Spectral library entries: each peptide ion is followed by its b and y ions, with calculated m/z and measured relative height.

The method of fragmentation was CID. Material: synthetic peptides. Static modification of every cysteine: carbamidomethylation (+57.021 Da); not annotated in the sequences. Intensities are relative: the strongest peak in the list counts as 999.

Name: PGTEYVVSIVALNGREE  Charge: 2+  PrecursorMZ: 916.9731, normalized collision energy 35
385.172 50 = b4
433.204 10 = y3
490.226 130 = y4
544.291 10 = y10++
548.235 50 = b5
604.269 240 = y5
647.304 120 = b6
717.353 240 = y6
746.372 180 = b7
778.925 110 = b15++
788.390 579 = y7
789.412 250 = y14++
833.404 60 = b8
843.446 999 = b16++
868.447 10 = y16++
887.458 410 = y8
946.488 90 = b9
1000.542 180 = y9
1045.556 200 = b10
1087.574 599 = y10
1116.594 90 = b11
1186.643 400 = y11
1229.678 80 = b12
1285.711 170 = y12
1343.721 30 = b13
1448.774 130 = y13
1556.843 40 = b15

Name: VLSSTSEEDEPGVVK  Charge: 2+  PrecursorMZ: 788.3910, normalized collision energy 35
246.181 150 = y2
300.192 80 = b3
345.250 30 = y3
387.224 20 = b4
402.271 40 = y4
488.271 60 = b5
499.324 999 = y5
501.243 10 = y9++
544.759 10 = y10++
575.304 40 = b6
595.283 50 = y11++
628.366 270 = y6
638.799 30 = y12++
682.315 320 = y13++
704.346 80 = b7
738.857 80 = y14++
743.393 380 = y7
833.389 70 = b8
872.436 470 = y8
948.416 190 = b9
1001.479 380 = y9
1077.458 410 = b10
1088.511 769 = y10
1174.511 20 = b11
1189.558 220 = y11
1231.532 30 = b12
1276.590 200 = y12
1330.601 340 = b13
1363.622 420 = y13
1429.669 170 = b14

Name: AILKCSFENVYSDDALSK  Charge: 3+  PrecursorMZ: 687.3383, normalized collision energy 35
234.145 20 = y2
298.213 20 = b3
347.229 10 = y3
418.266 20 = y4
426.307 20 = b4
449.711 80 = y8++
475.244 20 = b8++
499.245 30 = y9++
532.266 220 = b9++
533.293 30 = y5
556.267 40 = y10++
581.800 999 = b10++
620.788 30 = y11++
648.320 120 = y6
663.332 240 = b11++
673.370 30 = b6
706.848 50 = b12++
735.352 330 = y7
737.838 30 = y13++
764.361 20 = b13++
817.854 20 = y14++
820.439 40 = b7
821.875 20 = b14++
857.393 30 = b15++
881.901 30 = y15++
898.415 989 = y8
913.935 100 = b16++
938.443 100 = y16++
949.481 80 = b8
957.451 50 = b17++
997.484 30 = y9
1063.524 80 = b9
1111.527 20 = y10
1162.593 90 = b10

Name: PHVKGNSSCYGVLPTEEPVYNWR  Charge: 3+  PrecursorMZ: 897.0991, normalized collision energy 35
361.198 10 = y2
475.241 30 = y3
594.267 40 = b11++
633.347 20 = b6
638.305 30 = y4
643.801 290 = b12++
645.809 300 = y10++
700.343 999 = b13++
702.351 170 = y11++
737.373 10 = y5
748.869 30 = b14++
799.393 40 = b15++
807.411 30 = b8
834.426 230 = y6
861.928 20 = y14++
863.914 130 = b16++
928.436 220 = b17++
963.468 70 = y7
967.441 20 = b9
1026.496 50 = b19++
1092.511 50 = y8
1108.028 60 = b20++
1130.505 10 = b10
1165.050 50 = b21++
1178.555 10 = y20++
1193.559 30 = y9
1228.089 10 = y21++
1286.595 70 = b12
1290.611 679 = y10
1399.679 160 = b13
1403.695 100 = y11

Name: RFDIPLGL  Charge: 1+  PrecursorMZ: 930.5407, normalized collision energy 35
304.177 40 = b2
399.260 50 = y4
419.204 999 = b3
512.344 10 = y5
532.288 490 = b4
629.341 10 = b5
742.425 40 = b6
799.446 120 = b7

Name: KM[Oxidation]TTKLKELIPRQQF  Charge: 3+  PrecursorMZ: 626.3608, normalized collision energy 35
276.138 20 = b2
338.182 30 = y5++
422.203 10 = y3
424.257 90 = b7++
478.233 10 = b4
488.778 50 = b8++
545.320 150 = b9++
578.305 30 = y4
579.835 70 = y9++
601.862 500 = b10++
606.328 40 = b5
675.357 999 = y5
700.425 20 = y11++
719.412 50 = b6
728.439 20 = b12++
750.948 40 = y12++
788.441 150 = y6
792.469 70 = b13++
801.472 130 = y13++
847.507 30 = b7
856.498 70 = b14++
874.990 360 = y14++
901.525 130 = y7
1030.568 120 = y8
1158.663 10 = y9

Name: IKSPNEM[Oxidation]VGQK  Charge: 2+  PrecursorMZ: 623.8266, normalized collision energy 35
242.186 220 = b2
329.218 120 = b3
332.193 20 = y3
431.261 20 = y4
458.234 40 = b8++
459.721 40 = y8++
486.745 50 = b9++
503.237 180 = y9++
550.774 20 = b10++
567.285 230 = y10++
578.297 50 = y5
669.357 20 = b6
707.339 20 = y6
816.392 10 = b7
821.382 20 = y7
915.460 30 = b8
918.435 490 = y8
972.482 40 = b9
1005.467 999 = y9
1100.541 60 = b10

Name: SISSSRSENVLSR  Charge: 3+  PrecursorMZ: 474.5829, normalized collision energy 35
201.123 80 = b2
375.235 30 = y3
417.701 10 = b8++
524.257 40 = b10++
567.797 30 = y10++
611.313 999 = y11++

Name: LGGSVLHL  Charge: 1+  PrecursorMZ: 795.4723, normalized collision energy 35
269.161 200 = y2
382.245 130 = y3
414.235 40 = b5
481.313 40 = y4
527.319 50 = b6
568.345 30 = y5
625.367 100 = y6
664.378 999 = b7
682.388 190 = y7

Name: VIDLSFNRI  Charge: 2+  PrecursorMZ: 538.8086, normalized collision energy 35
213.160 240 = b2
288.203 40 = y2
328.187 390 = b3
402.246 170 = y3
432.732 20 = y7++
441.271 230 = b4
473.261 679 = b8++
489.274 50 = y8++
528.303 190 = b5
549.314 420 = y4
636.346 689 = y5
675.371 50 = b6
749.430 220 = y6
789.414 20 = b7
864.457 999 = y7
945.515 60 = b8
977.541 20 = y8